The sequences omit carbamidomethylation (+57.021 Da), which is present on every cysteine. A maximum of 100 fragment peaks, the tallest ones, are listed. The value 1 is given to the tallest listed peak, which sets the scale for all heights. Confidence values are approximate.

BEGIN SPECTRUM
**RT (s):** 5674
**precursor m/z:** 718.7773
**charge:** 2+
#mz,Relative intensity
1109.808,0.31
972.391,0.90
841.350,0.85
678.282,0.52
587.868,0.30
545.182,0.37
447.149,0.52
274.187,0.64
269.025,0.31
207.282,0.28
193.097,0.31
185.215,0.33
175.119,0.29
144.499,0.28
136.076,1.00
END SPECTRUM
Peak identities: 175.119 (y1 +R), 274.187 (y2 +V), 678.282 (y5 +CED), 841.350 (y6 +Y), 972.391 (y7 +M), 447.149 (b4-H2O), 136.076 (imm. Y)
Peptide call: EDGYMYCEDVR (99%)
Formula: C59H85N15O23S2; Monoisotopic mass: 1435.5384 Da; Error: +1.1 ppm; Matched intensity: 65%; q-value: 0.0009; Protein match: diaminopimelate decarboxylase (LOC112275933, A0A2K1IJN2); Protein positions: 98-108

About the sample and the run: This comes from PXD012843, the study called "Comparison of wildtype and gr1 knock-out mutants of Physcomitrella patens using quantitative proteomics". Material from Physcomitrium patens was analysed. Recorded for this sample: material: protonema; treatment: high light; time: 1 h; mixed genotypes: wild type background (plastid roGFP2 sensor line) and gr1 knockout. Proteolytic enzyme: trypsin. Spectra were acquired by HCD fragmentation; the instrument was Q Exactive.